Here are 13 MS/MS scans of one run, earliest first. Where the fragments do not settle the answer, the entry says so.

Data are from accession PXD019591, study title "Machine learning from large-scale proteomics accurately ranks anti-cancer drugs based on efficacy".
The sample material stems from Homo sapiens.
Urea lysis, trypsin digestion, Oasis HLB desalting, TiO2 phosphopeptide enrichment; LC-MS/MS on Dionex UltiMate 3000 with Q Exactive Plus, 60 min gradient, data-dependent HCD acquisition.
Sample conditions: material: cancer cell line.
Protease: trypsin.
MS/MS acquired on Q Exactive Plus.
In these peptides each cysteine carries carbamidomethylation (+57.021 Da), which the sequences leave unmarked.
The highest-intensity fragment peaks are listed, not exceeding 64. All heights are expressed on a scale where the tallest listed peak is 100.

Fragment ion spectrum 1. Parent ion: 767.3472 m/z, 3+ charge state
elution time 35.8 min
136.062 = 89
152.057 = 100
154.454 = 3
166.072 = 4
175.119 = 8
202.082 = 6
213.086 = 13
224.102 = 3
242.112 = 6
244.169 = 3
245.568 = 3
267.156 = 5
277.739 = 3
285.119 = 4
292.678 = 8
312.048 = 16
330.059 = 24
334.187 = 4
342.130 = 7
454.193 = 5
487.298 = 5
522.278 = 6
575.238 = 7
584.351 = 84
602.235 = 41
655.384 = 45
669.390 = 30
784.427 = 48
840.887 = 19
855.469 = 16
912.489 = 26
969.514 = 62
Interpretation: QRS[+79.9663]PAPGSPDEEGGAEAPAAGIR, medium; or QRSPAPGS[+79.9663]PDEEGGAEAPAAGIR, very low
These differ only in where the modification sits.
Marked peaks (top candidate):
y1 +R 175.119
y5 487.298
y6 +P 584.351
y6++ 292.678
y7 +A 655.384
y8 +E 784.427
y9 +A 855.469
y10 +G 912.489
y11 +G 969.514
y18++ 840.887
b2-H2O 267.156
b5-H3PO4 522.278
b5-H2O 602.235
int PD 213.086
int PGS-H2O 224.102
int PGS 242.112
int PDE 342.130
int PGSPD 454.193

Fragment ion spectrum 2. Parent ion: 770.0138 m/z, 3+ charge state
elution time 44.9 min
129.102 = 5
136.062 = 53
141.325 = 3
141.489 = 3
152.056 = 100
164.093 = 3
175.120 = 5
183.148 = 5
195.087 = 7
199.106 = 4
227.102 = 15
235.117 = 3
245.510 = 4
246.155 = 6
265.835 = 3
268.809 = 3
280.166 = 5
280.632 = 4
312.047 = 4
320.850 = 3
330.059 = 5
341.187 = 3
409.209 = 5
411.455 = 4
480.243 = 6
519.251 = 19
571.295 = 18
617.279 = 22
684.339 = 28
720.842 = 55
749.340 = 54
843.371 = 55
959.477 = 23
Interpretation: HGGPGPGGPEPELS[+79.9663]PITEGSEAR, fairly high
Marked peaks:
y1 +R 175.120
y2 +A 246.155
y5 +GSE 519.251
y7 +TE 749.340
y9 +PI 959.477
y9++ 480.243
b2 +HG 195.087
b7++ 280.632
b8 +G 617.279
b10 +PE 843.371
y11-H3PO4++ 571.295
y13-H3PO4++ 684.339
int PE-CO 199.106
int PE 227.102

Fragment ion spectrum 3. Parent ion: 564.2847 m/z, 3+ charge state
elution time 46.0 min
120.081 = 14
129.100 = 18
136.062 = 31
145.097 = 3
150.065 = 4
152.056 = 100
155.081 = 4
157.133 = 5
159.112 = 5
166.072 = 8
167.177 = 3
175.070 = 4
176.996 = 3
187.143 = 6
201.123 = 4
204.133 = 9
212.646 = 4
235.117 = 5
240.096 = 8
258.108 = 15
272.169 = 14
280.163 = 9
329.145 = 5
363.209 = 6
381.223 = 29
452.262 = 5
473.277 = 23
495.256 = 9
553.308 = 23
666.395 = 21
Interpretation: SSTAISTS[+79.9663]PLLTAPHK, fairly high
Marked peaks:
y3 +PHK 381.223
y4 +A 452.262
y5 +T 553.308
y6 +L 666.395
b2 +SS 175.070
y9-H3PO4++ 473.277
b3-H2O 258.108
b4-H2O 329.145

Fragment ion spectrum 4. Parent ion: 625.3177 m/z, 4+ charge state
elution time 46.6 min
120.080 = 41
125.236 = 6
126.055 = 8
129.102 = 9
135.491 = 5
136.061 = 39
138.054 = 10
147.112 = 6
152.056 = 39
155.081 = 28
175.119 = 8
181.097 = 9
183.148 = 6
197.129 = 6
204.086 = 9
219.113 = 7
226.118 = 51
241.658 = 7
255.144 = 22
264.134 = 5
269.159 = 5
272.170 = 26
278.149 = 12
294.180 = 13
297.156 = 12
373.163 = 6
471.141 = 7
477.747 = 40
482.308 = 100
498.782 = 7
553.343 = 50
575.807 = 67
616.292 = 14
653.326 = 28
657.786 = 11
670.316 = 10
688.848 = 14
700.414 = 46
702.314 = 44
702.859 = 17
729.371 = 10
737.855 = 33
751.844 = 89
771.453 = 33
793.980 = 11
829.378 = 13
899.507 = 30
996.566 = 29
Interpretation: M[+15.9949]RS[+79.9663]PQPARPGSAAVPGAAFAPIPR, fairly high
Marked peaks:
y1 +R 175.119
y2 +P 272.170
y4 +PI 482.308
y4++ 241.658
y5 +A 553.343
y6 +F 700.414
y7 +A 771.453
y9 +GA 899.507
y10 +P 996.566
y10++ 498.782
b3 +M[+15.9949]RS[+79.9663] 471.141
b9+++ 373.163
b13++ 702.314
b14++ +V 751.844
y2-NH3 255.144
b12-H2O++ 657.786
b13-H3PO4++ 653.326
b14-H3PO4++ 702.859
int PG 155.081
int VP 197.129
int AF 219.113
int PQ 226.118
int QPA 297.156
immonium F 120.080

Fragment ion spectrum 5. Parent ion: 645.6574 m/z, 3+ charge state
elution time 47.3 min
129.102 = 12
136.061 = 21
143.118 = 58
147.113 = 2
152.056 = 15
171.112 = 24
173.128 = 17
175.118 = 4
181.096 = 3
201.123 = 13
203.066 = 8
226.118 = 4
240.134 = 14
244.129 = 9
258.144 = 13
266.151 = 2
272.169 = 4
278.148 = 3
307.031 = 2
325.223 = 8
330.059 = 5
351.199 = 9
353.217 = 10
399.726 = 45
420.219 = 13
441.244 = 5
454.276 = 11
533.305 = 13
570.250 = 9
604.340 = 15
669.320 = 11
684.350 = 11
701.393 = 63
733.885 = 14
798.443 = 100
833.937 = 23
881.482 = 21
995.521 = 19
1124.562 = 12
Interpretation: GLSLVDKENT[+79.9663]PPALSGTR, high
Marked peaks:
y1 +R 175.118
y4 +SGT 420.219
y5 +L 533.305
y6 +A 604.340
y7 +P 701.393
y7++ 351.199
y8 +P 798.443
y8++ 399.726
b2 +GL 171.112
b3 +S 258.144
y9-H3PO4 881.482
y9-H3PO4++ 441.244
y10-H3PO4 995.521
y11-H3PO4 1124.562
y13-H3PO4++ 684.350
y14-H3PO4++ 733.885
y16-H3PO4++ 833.937
b3-H2O 240.134
b4-H2O 353.217
a2 143.118
int LS-CO 173.128
int LS 201.123
int DK 244.129
int PPA 266.151

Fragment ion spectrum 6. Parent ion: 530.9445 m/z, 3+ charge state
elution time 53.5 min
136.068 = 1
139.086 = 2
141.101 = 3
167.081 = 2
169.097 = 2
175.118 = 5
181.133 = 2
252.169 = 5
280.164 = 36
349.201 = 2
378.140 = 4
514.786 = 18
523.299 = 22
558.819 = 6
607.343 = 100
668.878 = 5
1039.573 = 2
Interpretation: S[+79.9663]PLPAPPRPFLYR, fairly high
Marked peaks:
y1 +R 175.118
y8++ 523.299
y9++ +A 558.819
y10++ +P 607.343
b3 +S[+79.9663]PL 378.140
y8-NH3++ 514.786
b2-H3PO4 167.081
b3-H3PO4 280.164
int PA-CO 141.101
int PA 169.097

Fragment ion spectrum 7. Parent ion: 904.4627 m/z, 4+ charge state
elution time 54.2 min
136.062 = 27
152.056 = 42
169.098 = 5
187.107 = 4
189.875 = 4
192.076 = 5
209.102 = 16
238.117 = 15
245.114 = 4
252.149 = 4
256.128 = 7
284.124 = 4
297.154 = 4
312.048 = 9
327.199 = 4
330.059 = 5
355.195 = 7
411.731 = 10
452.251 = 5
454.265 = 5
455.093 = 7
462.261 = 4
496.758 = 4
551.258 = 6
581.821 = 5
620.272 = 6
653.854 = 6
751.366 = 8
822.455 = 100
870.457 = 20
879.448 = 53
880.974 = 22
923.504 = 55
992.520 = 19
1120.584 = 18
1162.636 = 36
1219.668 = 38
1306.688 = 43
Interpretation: AHSSPASLQLGAVS[+79.9663]PGTLTPTGVVSGPAATPTAQHLR, low; or AHSSPASLQLGAVSPGTLT[+79.9663]PTGVVSGPAATPTAQHLR, very low; or AHSSPASLQLGAVSPGTLTPT[+79.9663]GVVSGPAATPTAQHLR, very low; or AHSSPASLQLGAVSPGT[+79.9663]LTPTGVVSGPAATPTAQHLR, very low
These differ only in where the modification sits.
Marked peaks (top candidate):
y7 822.455
y7++ 411.731
y8 +T 923.504
y8++ 462.261
y11 +PAA 1162.636
y11++ 581.821
y12 +G 1219.668
y13 +S 1306.688
y13++ 653.854
b2 +AH 209.102
b6 551.258
b8 +SL 751.366
b9 +Q 879.448
b10 +L 992.520
b10++ 496.758
b12 +GA 1120.584
b7-H2O 620.272
int PA 169.098
int VS 187.107
int SPA-H2O 238.117
int SPA 256.128
int GPAA 297.154
int PTGVV 454.265

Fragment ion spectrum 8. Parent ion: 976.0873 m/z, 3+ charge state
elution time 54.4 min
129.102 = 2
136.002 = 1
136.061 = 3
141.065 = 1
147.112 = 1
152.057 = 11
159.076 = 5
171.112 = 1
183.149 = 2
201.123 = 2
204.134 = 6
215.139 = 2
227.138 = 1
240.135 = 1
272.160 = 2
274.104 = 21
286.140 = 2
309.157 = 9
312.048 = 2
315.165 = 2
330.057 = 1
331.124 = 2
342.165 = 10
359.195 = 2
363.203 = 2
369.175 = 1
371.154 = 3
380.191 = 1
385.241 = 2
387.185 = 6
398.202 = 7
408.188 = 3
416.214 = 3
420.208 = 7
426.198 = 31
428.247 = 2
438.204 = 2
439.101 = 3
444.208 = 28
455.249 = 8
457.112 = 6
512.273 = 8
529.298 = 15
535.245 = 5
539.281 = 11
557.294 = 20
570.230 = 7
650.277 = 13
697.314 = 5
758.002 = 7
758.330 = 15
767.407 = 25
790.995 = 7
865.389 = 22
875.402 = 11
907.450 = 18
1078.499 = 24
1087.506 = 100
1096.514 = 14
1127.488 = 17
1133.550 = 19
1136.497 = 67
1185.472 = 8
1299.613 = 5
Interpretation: TGDLGIPPNPEDRS[+79.9663]PS[+79.9663]PEPIYNSEGK, fairly high
Marked peaks:
y1 +K 147.112
y2 +G 204.134
y4 +SE 420.208
y6 +YN 697.314
y8 +PI 907.450
y10 +PE 1133.550
y20++ 1185.472
b2 +TG 159.076
b3 +D 274.104
b4 +L 387.185
b5 +G 444.208
b6 +I 557.294
y1-H2O 129.102
y3-H2O 315.165
y12-H3PO4 1299.613
y20-H3PO4++ 1136.497
b2-H2O 141.065
b4-H2O 369.175
b5-H2O 426.198
b6-H2O 539.281
a4 359.195
a5 416.214
a6 529.298
int LG 171.112
int GDL 286.140
int PPN 309.157
int NSE 331.124
int PPNPED 650.277

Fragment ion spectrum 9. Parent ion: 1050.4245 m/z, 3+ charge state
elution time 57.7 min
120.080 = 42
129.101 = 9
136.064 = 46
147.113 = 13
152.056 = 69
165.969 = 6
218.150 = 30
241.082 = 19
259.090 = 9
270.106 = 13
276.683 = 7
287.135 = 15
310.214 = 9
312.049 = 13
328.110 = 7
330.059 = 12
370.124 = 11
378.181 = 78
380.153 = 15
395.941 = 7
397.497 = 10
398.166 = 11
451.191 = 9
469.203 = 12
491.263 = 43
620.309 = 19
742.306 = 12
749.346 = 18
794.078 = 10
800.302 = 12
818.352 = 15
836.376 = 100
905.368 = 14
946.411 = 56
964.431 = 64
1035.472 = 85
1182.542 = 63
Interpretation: EGTQASEGYFSQS[+79.9663]QEEEFAQSEELCAK, very low; or EGTQASEGYFS[+79.9663]QSQEEEFAQSEELCAK, very low; or EGTQAS[+79.9663]EGYFSQSQEEEFAQSEELCAK, very low; or EGT[+79.9663]QASEGYFSQSQEEEFAQSEELCAK, very low
These differ only in where the modification sits.
Marked peaks (top candidate):
y1 +K 147.113
y2 +A 218.150
y3 +C 378.181
y4 +L 491.263
y5 +E 620.309
y6 +E 749.346
y7 +S 836.376
y8 +Q 964.431
y9 +A 1035.472
y10 +F 1182.542
y1-H2O 129.101
y8-H2O 946.411
b3-H2O 270.106
b4-H2O 398.166
b5-H2O 469.203
b8-H2O 742.306
b9-H2O 905.368
int EE-H2O 241.082
int EE 259.090
int GTQ 287.135
immonium F 120.080

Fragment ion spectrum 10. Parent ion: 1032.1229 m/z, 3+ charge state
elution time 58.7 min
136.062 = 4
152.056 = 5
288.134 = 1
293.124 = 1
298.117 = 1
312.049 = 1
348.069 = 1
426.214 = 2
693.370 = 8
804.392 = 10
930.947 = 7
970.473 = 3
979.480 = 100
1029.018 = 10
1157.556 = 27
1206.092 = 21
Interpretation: EWGSGS[+79.9663]PPCVPGPQEGLRPMSDSVGGAFR, low; or EWGS[+79.9663]GSPPCVPGPQEGLRPMSDSVGGAFR, very low
These differ only in where the modification sits.
Marked peaks (top candidate):
y7 693.370
y18++ 930.947
y19++ +P 979.480
y20++ +V 1029.018
y22++ +PC 1157.556
y23++ +P 1206.092
y19-H2O++ 970.473
b2-H2O 298.117
a2 288.134

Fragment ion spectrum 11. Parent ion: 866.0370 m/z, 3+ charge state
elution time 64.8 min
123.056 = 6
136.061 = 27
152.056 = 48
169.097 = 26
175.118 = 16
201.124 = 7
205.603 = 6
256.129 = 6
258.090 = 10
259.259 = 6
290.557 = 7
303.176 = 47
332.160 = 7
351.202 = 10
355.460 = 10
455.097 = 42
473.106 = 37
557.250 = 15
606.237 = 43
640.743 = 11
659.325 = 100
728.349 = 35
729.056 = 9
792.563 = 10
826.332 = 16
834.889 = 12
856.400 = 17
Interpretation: LSPAYSLGSLTGAS[+79.9663]PCQS[+79.9663]PCVQR, low; or LS[+79.9663]PAYSLGSLTGASPCQS[+79.9663]PCVQR, very low; or LSPAYSLGS[+79.9663]LTGASPCQS[+79.9663]PCVQR, very low; or LSPAYS[+79.9663]LGSLTGASPCQS[+79.9663]PCVQR, very low
These differ only in where the modification sits.
Marked peaks (top candidate):
y1 +R 175.118
y2 +Q 303.176
y5 +PCV 659.325
y6 +S[+79.9663] 826.332
y9++ +PCQ 606.237
b2 +LS 201.124
y6-H3PO4 728.349
y7-H3PO4 856.400
y9-H3PO4++ 557.250
y10-H3PO4++ 640.743
b4-H2O 351.202
int PA 169.097
int SPA 256.129
int PC 258.090
int PAY 332.160

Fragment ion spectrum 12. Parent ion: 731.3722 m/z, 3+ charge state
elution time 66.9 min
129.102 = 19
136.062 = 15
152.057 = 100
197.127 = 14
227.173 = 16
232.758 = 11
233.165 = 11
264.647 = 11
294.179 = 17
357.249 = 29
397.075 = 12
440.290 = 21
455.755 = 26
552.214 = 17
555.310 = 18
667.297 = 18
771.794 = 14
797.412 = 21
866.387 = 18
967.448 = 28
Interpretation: ILQEAQNLMALTNVDT[+79.9663]PLK, fairly high
Marked peaks:
y3 +PLK 357.249
y7 866.387
y8 +T 967.448
b2 +IL 227.173
b5 +QEA 555.310
b7 +QN 797.412
y1-H2O 129.102
y4-H3PO4 440.290

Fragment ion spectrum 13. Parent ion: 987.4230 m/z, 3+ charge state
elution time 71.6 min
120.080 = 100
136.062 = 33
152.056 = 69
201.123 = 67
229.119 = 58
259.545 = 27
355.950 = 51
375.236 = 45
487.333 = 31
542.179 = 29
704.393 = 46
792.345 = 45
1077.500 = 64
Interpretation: DLFETGLEDENNS[+79.9663]PLEDEESLESIR, low; or DLFET[+79.9663]GLEDENNSPLEDEESLESIR, very low
These differ only in where the modification sits.
Marked peaks (top candidate):
y3 +SIR 375.236
y6 +SLE 704.393
y9 +DEE 1077.500
y13++ 792.345
b2 +DL 229.119
a2 201.123
immonium F 120.080